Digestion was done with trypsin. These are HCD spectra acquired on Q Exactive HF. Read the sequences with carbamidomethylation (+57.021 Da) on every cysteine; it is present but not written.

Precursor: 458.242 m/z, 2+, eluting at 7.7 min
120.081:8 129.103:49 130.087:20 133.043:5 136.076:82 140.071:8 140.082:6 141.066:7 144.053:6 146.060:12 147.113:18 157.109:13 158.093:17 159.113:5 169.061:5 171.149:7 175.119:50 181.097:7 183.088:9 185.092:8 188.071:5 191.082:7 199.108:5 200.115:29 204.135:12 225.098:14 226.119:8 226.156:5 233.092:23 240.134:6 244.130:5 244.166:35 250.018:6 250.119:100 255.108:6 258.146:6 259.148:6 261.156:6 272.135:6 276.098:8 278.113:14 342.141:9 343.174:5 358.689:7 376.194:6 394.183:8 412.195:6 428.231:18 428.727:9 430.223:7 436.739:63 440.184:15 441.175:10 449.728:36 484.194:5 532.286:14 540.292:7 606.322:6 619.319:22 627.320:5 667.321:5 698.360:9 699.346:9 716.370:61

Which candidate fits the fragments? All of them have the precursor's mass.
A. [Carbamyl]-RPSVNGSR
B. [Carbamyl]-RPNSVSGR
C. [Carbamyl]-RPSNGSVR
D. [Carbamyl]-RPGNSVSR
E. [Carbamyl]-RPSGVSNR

E, that is, [Carbamyl]-RPSGVSNR.

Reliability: highly likely, 90%
Assigned peaks:
y1-H2O 157.109
y1-NH3 158.093
y1 175.119
b1 200.115
internal SGV-H2O 226.119
internal SGV 244.130
y2-NH3 272.135
y7²⁺ 358.689
y3 376.194
precursor-NH3²⁺ 449.728
y5 532.286
b5 540.292
y6 619.319
b6 627.320
y7-H2O 698.360
y7-NH3 699.346
y7 716.370